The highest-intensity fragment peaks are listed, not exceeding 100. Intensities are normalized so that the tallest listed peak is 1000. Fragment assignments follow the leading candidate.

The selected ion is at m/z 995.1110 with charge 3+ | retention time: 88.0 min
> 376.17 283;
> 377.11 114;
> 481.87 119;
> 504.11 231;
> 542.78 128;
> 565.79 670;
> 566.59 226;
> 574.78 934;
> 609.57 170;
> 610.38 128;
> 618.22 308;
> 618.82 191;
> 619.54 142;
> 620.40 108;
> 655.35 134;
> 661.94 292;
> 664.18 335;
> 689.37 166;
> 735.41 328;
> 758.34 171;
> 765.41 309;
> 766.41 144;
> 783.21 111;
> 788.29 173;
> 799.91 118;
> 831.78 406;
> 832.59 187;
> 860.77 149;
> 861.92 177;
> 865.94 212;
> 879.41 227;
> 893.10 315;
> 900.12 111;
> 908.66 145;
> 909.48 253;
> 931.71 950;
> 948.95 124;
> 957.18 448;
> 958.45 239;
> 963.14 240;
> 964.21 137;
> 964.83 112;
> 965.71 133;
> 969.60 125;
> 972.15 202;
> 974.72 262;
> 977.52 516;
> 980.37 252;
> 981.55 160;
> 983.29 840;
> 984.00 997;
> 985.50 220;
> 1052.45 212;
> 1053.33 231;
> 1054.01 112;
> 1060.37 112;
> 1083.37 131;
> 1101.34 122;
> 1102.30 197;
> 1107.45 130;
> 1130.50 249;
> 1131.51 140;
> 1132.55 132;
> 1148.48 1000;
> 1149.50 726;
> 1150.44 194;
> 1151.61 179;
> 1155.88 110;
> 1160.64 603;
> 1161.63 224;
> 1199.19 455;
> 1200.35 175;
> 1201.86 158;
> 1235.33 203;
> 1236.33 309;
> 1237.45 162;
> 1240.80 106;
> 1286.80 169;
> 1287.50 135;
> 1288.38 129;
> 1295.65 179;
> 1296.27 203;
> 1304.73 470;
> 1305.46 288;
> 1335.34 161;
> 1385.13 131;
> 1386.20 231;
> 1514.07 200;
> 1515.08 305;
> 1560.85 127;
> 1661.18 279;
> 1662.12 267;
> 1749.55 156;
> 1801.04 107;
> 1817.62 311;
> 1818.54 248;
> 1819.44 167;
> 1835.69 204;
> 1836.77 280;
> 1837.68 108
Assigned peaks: y1 (376.17), y3 (504.11), y9^2 (574.78), y10^2 (618.22), y11^2 (661.94), y4 (664.18), y12^2 (735.41), y5 (765.41), y5 M+1 (766.41), y13^2 (799.91), b12^2 (831.78), y6 (879.41), y15^2 (893.10), b14-H2O^2 (909.48), y16^2 (957.18), y7 (980.37), y7 M+1 (981.55), b6 (983.29), y9-H2O (1130.50), y9-H2O M+1 (1131.51), y9 (1148.48), y9 M+1 (1149.50), b19^2 (1160.64), b8 (1199.19), b8 M+1 (1200.35), y10 (1235.33), b10-H3PO4 (1287.50), b10-H3PO4 M+1 (1288.38), b22-H2O^2 (1295.65), b22^2 (1304.73), b14 (1835.69), b14 M+1 (1836.77)
Sequence: [+229.1629]-ETC[+57.0215]S[+79.9663]PVSEGEEFSSPATNTC[+57.0215]GAK[+229.1629]
P(correct): 0.90
Mods: a TMT 6/10/11-plex tag on the N-terminus, carbamidomethylation on C3, phosphorylation on S4, carbamidomethylation on C20 and a TMT 6/10/11-plex tag on K23
Chemical formula: C114[13C]8H194N29[15N]2O49PS2
Error: +2.7 ppm
Protein: Solute carrier family 7 member 14 (Slc7a14, Q8BXR1)

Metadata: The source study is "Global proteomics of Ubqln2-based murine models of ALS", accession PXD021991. Species listed for the study: Homo sapiens and Mus musculus. The sample: material: hippocampus; tmt channels: Ubqln2 knockout and wild type littermates mixed; method: TMT10-plex SPS-MS3, Orbitrap Fusion; fraction: 4. Peptides were produced with trypsin as the protease. Fragmented by CID. MS2 resolution: low (0.5 m/z tolerance).